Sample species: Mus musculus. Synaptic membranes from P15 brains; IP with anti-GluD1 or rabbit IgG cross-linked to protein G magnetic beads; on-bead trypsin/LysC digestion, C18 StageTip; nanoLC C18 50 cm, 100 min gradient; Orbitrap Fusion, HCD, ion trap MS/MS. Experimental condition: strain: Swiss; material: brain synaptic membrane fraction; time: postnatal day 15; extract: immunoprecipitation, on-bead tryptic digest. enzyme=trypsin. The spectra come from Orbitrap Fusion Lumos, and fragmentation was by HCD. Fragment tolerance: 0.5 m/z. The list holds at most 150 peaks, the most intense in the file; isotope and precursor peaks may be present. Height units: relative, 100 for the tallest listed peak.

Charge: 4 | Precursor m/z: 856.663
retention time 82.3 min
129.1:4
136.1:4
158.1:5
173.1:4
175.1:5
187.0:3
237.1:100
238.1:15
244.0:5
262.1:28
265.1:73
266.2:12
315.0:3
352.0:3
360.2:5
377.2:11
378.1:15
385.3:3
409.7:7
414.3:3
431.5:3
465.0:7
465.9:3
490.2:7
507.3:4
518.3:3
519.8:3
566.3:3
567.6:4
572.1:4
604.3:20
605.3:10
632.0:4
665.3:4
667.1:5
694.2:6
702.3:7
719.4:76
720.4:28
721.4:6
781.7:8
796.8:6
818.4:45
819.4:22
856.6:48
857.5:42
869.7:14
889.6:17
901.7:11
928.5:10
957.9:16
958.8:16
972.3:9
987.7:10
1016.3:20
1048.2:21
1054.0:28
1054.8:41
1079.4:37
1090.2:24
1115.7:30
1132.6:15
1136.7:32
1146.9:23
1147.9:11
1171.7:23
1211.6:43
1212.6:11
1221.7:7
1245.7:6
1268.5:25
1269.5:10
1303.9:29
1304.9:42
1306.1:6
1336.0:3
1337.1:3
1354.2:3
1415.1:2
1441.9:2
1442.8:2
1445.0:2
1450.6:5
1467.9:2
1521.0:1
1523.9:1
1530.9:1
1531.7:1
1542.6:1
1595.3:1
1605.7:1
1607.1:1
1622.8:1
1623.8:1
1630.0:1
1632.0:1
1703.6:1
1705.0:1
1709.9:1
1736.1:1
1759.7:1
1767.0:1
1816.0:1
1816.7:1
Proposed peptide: TYLSAEYNLETSRHEGLDVIENAVDNLDSR
Reliability: 0.99
Mods: none
Calculated monoisotopic mass: 3422.6226 Da
Matched intensity: 57%
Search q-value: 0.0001
Source protein: SLIT-ROBO Rho GTPase-activating protein 3 (Srgap3, Q812A2)
Protein positions: 283-312
Identified fragments: 136.1: Imm-Y | 158.1: y1-NH3 | 175.1: y1 | 237.1: a2 | 262.1: y2 | 265.1: b2 | 377.2: y3 | 378.1: b3 | 409.7: y7++ | 490.2: y4 | 518.3: b5-H2O | 604.3: y5 | 605.3: y5 isotope | 665.3: b6 | 702.3: y6-NH3 | 719.4: y6 | 720.4: y6 isotope | 818.4: y7 | 819.4: y7 isotope | 869.7: b23+++ | 1016.3: y27+++ | 1054.0: y28+++ | 1054.8: b28+++ | 1090.2: b19++ | 1132.6: y10 | 1146.9: b20++ | 1211.6: b21++ | 1245.7: y11 | 1268.5: b11-NH3 or b22++ | 1303.9: b23++ | 1442.8: y13-NH3